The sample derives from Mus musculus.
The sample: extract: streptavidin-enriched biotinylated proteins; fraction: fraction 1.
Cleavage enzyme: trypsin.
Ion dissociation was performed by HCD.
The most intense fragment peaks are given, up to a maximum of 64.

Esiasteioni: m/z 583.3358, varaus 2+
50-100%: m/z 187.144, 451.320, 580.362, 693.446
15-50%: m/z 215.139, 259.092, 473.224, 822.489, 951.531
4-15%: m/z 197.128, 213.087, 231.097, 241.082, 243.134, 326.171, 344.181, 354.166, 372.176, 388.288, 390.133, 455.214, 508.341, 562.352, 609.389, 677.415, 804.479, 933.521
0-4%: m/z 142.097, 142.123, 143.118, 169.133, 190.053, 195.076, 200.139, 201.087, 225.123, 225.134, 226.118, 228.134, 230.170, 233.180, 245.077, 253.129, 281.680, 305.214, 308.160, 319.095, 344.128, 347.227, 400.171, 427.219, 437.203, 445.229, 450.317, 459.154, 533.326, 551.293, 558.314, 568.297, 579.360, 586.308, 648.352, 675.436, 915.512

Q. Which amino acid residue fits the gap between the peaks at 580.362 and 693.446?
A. Gap: 113.084 | Match: leucine or isoleucine (L/I) | Residue mass: 113.084

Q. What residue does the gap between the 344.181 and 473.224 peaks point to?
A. The gap equals 129.043 and corresponds to glutamate (E), which has a residue mass of 129.043.

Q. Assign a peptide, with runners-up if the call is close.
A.
* TIEELEK[TMTpro] | 99%

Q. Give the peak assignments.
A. 451.320 -> y1 | 580.362 -> y2 | 693.446 -> y3 | 822.489 -> y4 | 951.531 -> y5 | 215.139 -> b2 | 344.181 -> b3 | 473.224 -> b4 | 586.308 -> b5 | 562.352 -> y2-H2O | 675.436 -> y3-H2O | 804.479 -> y4-H2O | 933.521 -> y5-H2O | 197.128 -> b2-H2O | 326.171 -> b3-H2O | 455.214 -> b4-H2O | 568.297 -> b5-H2O | 187.144 -> a2 | 445.229 -> a4 | 558.314 -> a5 | 225.123 -> int(IE-H2O) | 231.097 -> int(EE-CO) | 241.082 -> int(EE-H2O) | 243.134 -> int(IE) | 259.092 -> int(EE) | 354.166 -> int(IEE-H2O) | 372.176 -> int(IEE) | 305.214 -> tag ion

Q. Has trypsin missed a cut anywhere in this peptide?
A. None present.

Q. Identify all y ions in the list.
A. y1, y2, y3, y4 and y5.